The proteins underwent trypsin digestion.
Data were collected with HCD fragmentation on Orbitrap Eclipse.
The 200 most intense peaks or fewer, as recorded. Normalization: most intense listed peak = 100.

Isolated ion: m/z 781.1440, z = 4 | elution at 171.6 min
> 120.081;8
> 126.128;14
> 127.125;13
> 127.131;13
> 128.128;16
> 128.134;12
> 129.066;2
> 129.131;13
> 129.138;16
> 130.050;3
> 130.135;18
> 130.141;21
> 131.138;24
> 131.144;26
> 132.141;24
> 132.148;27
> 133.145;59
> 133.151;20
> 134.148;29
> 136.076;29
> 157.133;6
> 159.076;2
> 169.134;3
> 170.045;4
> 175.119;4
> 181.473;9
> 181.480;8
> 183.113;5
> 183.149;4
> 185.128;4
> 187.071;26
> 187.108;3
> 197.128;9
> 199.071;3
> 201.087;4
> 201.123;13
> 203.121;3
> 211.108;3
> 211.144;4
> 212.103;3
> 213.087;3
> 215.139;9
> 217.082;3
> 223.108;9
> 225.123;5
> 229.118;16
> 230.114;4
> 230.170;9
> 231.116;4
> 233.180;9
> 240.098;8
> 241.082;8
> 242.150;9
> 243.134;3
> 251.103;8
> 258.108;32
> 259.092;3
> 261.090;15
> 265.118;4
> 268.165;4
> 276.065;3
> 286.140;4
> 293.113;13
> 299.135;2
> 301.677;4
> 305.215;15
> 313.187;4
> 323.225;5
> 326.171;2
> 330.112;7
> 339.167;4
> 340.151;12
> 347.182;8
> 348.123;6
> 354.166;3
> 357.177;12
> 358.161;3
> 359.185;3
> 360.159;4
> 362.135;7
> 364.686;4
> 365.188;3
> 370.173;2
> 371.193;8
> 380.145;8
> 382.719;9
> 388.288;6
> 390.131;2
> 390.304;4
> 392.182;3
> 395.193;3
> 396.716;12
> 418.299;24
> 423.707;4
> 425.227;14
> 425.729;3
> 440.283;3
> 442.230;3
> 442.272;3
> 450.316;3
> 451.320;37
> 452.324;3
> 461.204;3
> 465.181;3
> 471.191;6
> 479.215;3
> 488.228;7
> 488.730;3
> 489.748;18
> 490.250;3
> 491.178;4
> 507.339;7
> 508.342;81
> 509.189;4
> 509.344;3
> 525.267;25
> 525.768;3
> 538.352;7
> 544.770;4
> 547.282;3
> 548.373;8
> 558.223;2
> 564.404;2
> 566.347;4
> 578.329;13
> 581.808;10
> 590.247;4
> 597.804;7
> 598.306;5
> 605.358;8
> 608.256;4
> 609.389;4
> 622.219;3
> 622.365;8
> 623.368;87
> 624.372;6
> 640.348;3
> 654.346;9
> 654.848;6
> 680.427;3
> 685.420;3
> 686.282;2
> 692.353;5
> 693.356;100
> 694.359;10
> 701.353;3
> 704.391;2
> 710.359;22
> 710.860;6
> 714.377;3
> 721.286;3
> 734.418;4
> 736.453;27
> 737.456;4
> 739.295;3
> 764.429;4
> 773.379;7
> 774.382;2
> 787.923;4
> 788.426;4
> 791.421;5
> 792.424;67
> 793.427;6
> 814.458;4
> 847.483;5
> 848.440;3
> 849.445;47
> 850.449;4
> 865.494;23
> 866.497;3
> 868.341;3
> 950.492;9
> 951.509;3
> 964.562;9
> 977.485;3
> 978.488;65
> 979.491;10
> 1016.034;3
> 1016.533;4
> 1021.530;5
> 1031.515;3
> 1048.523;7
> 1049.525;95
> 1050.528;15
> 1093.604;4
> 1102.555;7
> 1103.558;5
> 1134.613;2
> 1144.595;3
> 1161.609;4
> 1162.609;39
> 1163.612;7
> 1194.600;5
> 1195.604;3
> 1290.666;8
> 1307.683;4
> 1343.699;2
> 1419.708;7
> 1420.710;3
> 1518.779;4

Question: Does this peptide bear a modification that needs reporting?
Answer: Yes. Reportable: a TMTpro tag on the N-terminus, carbamidomethylation on C2 and a TMTpro tag on K22.

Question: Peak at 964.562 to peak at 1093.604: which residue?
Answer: The difference is 129.042, which corresponds to glutamate (E), residue mass 129.043.

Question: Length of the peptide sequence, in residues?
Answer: The peptide has 22 residues.

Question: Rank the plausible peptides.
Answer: (tmtpro)-LC(cam)DVGEAIQEVMESYEVEIDGK(tmtpro)
Confidence in the match: 0.99

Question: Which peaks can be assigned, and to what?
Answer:
451.320 y1
508.342 y2
623.368 y3
736.453 y4
865.494 y5
964.562 y6
1093.604 y7
1343.699 y9
418.299 b1
578.329 b2
693.356 b3
792.424 b4
849.445 b5
978.488 b6
1049.525 b7
1162.609 b8
1290.666 b9
1419.708 b10
1518.779 b11
605.358 y3-H2O
847.483 y5-H2O
1031.515 b7-H2O
1144.595 b8-H2O
390.304 a1
764.429 a4
950.492 a6
1021.530 a7
1134.613 a8
157.133 int. AI-CO
159.076 int. GE-CO
185.128 int. AI
187.071 int. GE
199.071 int. ES-H2O
201.087 int. EA
201.123 int. EV-CO
203.121 int. VM-CO
211.108 int. EV-H2O
215.139 int. EI-CO
217.082 int. ES
223.108 int. SY-CO
225.123 int. EI-H2O
229.118 int. EV
230.114 int. QE-CO
231.116 int. VM
240.098 int. QE-H2O
242.150 int. IQ
243.134 int. EI
251.103 int. SY
258.108 int. QE
261.090 int. ME
265.118 int. YE-CO
276.065 int. C(cam)D
286.140 int. VGE
293.113 int. YE
313.187 int. AIQ
330.112 int. MES-H2O
339.167 int. QEV-H2O
340.151 int. EVE-H2O
348.123 int. MES
357.177 int. QEV
358.161 int. EVE
360.159 int. EVM
362.135 int. ESY-H2O
371.193 int. IQE
380.145 int. ESY
392.182 int. YEV
442.230 int. EAIQ
479.215 int. SYEV
509.189 int. ESYE
136.076 Y immonium
305.215 whole tag
126.128 reporter ion
127.125 reporter ion
127.131 reporter ion
128.128 reporter ion
128.134 reporter ion
129.131 reporter ion
129.138 reporter ion
130.135 reporter ion
130.141 reporter ion
131.138 reporter ion
131.144 reporter ion
132.141 reporter ion
132.148 reporter ion
133.145 reporter ion
133.151 reporter ion
134.148 reporter ion
452.324 y1 13C
509.344 y2 13C
624.372 y3 13C
694.359 b3 13C
737.456 y4 13C
793.427 b4 13C
850.449 b5 13C
866.497 y5 13C
979.491 b6 13C
1050.528 b7 13C
1163.612 b8 13C
1420.710 b10 13C

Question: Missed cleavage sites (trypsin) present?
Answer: Zero.

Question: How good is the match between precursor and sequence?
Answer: The theoretical value, m/z 781.1446, yields a relative error of -0.7 ppm.